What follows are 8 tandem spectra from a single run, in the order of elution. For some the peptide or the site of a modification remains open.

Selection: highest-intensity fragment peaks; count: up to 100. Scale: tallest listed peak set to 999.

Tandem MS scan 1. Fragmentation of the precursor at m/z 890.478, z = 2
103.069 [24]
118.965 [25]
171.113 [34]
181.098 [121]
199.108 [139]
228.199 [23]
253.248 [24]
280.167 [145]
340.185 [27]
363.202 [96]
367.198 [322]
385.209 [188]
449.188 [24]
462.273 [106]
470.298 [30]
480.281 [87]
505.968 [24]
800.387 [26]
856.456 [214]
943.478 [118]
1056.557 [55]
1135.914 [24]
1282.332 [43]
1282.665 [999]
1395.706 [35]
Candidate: PTVSIPELSPPGTEVTR 90%
Identified fragments: a2 (171.113); b2-H2O (181.098); b2 (199.108); b3-H2O (280.167); internal-IPE (340.185); b4-H2O (367.198); b4 (385.209); b5-H2O (480.281); y8 (856.456); y9 (943.478); y10 (1056.557); y12 (1282.665)

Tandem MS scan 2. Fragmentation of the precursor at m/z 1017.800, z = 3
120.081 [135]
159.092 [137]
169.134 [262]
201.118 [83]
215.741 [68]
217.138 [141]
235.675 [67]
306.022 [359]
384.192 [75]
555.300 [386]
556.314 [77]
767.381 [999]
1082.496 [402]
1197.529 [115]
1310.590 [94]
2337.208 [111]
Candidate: LMDFAIERGDTEGTFGLDWEPDSGHVR with an M+1 precursor 60%
Identified fragments: Imm-F (120.081); Imm-W (159.092); a2 (217.138); y7++ (384.192); y5 (555.300); y7 (767.381); y9 (1082.496); y10 (1197.529)

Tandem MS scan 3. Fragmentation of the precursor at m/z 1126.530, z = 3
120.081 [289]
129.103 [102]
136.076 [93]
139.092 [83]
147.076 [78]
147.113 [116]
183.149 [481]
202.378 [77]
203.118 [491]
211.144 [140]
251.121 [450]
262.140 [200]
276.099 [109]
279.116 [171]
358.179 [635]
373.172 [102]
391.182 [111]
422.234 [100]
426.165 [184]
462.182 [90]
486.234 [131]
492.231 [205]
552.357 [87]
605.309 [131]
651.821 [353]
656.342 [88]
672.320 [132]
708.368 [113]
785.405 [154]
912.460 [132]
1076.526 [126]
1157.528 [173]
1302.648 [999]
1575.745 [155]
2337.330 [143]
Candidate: FMPIM(+15.99)QWLYFDALEC(+57.02)LPEDKEVLTEDK with an M+1 precursor 70%; FMPIM(+15.99)Q(+0.98)WLYFDALEC(+57.02)LPEDKEVLTEDK 10%; FMP(+15.99)IMQWLYFDALEC(+57.02)LPEDKEVLTEDK with an M+1 precursor 5%
Identified fragments, assuming the first: Imm-F (120.081); y1-H2O (129.103); Imm-Y (136.076); y1 (147.113); internal-PI-CO (183.149); internal-PI (211.144); a2 (251.121); y2 (262.140); internal-M(+15.99)Q (276.099); b2 (279.116); internal-PIM(+15.99) (358.179); y3-H2O (373.172); y3 (391.182); internal-YFD (426.165); internal-M(+15.99)QW (462.182); y4 (492.231); y5 (605.309); y11++ (651.821); internal-PIM(+15.99)QW (672.320); y12++ (708.368); internal-PIM(+15.99)QWL (785.405); y9 (1076.526); y19++ (1157.528); y11 (1302.648); y13 (1575.745)

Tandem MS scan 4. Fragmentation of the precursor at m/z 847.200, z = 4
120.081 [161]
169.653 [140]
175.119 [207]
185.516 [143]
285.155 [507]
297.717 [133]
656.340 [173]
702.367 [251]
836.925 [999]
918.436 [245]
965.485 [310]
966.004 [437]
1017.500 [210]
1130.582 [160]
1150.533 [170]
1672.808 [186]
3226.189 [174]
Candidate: IGNILDLC(+57.02)TALSALSGIPADKMIVTDIYNHR with an M+1 precursor 90%
Identified fragments: y1 (175.119); b3 (285.155); internal-PADKMI (656.340); y5 (702.367); y14++ (836.925); y7 (918.436); y17++ (965.485); y8 (1017.500); y9 (1130.582); y14 (1672.808)

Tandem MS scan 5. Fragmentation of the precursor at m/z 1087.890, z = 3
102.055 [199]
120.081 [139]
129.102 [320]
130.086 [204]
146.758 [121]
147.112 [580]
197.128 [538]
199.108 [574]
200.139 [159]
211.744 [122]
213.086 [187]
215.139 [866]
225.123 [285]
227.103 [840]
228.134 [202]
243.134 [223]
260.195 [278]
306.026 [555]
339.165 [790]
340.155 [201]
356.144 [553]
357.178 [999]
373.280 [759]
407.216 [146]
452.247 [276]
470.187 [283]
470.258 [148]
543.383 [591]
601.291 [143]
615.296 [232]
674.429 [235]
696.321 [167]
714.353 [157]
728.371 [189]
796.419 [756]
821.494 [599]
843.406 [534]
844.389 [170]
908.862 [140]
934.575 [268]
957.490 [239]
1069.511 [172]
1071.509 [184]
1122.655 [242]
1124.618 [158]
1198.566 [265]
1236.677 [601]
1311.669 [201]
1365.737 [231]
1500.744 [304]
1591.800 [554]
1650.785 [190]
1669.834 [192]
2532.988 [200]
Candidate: EINLQDIKEDLELDPEENSTLFMGILIK with an M+2 precursor 95%
Identified fragments: a1 (102.055); Imm-F (120.081); y1-H2O (129.102); y1-NH3 (130.086); y1 (147.112); internal-PE-CO (199.108); internal-IN-CO (200.139); internal-DP (213.086); a2 (215.139); b2-H2O (225.123); internal-PE (227.103); internal-IN (228.134); b2 (243.134); y2 (260.195); b3-H2O (339.165); b3-NH3 (340.155); internal-PEE (356.144); b3 (357.178); y3 (373.280); b4-H2O (452.247); internal-PEEN (470.187); b4 (470.258); y5 (543.383); y6 (674.429); b6-NH3 (696.321); y14++ (796.419); y7 (821.494); y8 (934.575); b18++ (1069.511); y10 (1122.655); b11 (1311.669); y12 (1365.737); b26++ (1500.744)

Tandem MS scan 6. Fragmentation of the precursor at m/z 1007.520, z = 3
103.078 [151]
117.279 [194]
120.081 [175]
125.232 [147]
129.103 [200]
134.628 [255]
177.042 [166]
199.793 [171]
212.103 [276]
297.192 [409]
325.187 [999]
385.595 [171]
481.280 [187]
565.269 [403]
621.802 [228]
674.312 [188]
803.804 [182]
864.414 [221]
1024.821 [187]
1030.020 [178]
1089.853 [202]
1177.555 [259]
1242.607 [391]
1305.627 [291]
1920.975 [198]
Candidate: LREC(+57.02)DGLVDALIFIVQAEIGQKDSDSK with an M+1 precursor 60%
Identified fragments: Imm-F (120.081); y1-H2O (129.103); b10++ (565.269); b11++ (621.802); y8 (864.414); y19-H2O++ (1030.020); y11 (1177.555); b11 (1242.607); y12 (1305.627)

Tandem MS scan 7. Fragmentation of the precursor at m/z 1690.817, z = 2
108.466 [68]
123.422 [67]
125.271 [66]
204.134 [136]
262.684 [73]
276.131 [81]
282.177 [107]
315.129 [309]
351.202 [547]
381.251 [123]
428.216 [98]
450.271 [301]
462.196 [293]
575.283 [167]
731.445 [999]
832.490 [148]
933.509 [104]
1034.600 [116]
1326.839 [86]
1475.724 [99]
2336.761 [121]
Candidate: INEAFIEMATTEDAQAAVDYYTTTPALVFGK 90%
Identified fragments: y2 (204.134); internal-NEA (315.129); y3 (351.202); internal-PALV (381.251); b4 (428.216); y4 (450.271); internal-NEAF (462.196); b5 (575.283); y7 (731.445); y8 (832.490); y10 (1034.600); y13 (1475.724)

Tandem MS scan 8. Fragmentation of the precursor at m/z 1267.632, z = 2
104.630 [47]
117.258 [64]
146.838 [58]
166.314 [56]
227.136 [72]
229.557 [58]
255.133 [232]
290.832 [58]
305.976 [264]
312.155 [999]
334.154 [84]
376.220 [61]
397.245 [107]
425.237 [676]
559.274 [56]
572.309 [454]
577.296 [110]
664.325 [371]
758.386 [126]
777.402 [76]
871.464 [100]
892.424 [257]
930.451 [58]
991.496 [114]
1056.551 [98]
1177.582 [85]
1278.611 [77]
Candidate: (+26.02)-DLGIFWLNAAETWVDISSNTAGK 90%
Identified fragments: a2 (227.136); b2 (255.133); b3 (312.155); internal-FW (334.154); y4 (376.220); a4 (397.245); b4 (425.237); y6-H2O (559.274); b5 (572.309); y6 (577.296); y7 (664.325); b6 (758.386); y8 (777.402); b7 (871.464); y9 (892.424); y10 (991.496); b9 (1056.551); y11 (1177.582); y12 (1278.611)

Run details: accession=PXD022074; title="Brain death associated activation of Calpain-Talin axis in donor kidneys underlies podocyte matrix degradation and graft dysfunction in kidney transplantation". The sample was obtained from Homo sapiens. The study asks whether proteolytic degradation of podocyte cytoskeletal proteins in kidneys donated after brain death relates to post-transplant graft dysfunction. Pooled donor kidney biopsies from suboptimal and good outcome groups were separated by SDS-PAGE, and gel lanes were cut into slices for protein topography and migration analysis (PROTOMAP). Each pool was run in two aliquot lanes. Sample conditions: run type: fraction series; material: kidney cortex biopsy, pooled; fraction: gel slice 07. Proteins were proteolysed with trypsin. Recorded on Q Exactive HF.